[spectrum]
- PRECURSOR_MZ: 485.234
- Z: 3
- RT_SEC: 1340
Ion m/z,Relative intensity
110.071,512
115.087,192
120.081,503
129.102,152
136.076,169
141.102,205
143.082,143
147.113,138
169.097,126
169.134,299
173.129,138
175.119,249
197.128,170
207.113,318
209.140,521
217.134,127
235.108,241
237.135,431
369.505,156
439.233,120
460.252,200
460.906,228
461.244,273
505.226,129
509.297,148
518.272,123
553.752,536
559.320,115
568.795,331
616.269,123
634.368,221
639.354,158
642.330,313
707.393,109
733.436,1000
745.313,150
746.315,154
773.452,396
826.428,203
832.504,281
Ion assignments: 175.119 [y1 +R], 505.226 [y10^2], 553.752 [y11^2 +P], 369.505 [y11^3], 235.108 [b2 +SF], 207.113 [a2], 110.071 [H immonium], 120.081 [F immonium]
Plausible peptides:
1. SFLPGEGPGHGQDR (90%)
Modified residues: none | Cleavages seen: 4 of 13 | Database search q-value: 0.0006 | Source protein: SH3 and PX domain-containing protein 2B (Sh3pxd2b, A2AAY5) | Position in protein: 696-709 | Organism: Mus musculus | Neutral mass: 1452.680 Da | Residues whose order the peaks leave open: S1-F2, G5-D13
Likely co-fragmented peptide: RSENEEFVEVGR (3+, m/z 484.23): 460.252 [y4], 559.320 [y5], 616.269 [b5], 745.313 [b6]

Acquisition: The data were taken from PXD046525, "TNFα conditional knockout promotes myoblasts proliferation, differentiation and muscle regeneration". The sample is from Mus musculus. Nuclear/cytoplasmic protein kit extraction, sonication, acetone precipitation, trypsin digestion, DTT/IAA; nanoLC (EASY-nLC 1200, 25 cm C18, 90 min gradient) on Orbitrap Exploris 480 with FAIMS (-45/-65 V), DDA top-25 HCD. Sample details: material: primary myoblasts; genotype: floxed control (Tnf flox); time: 2 days differentiation; extract: cytoplasmic protein fraction. For digestion, trypsin was used. The instrument in this experiment was Orbitrap Exploris 480; ions were fragmented by HCD.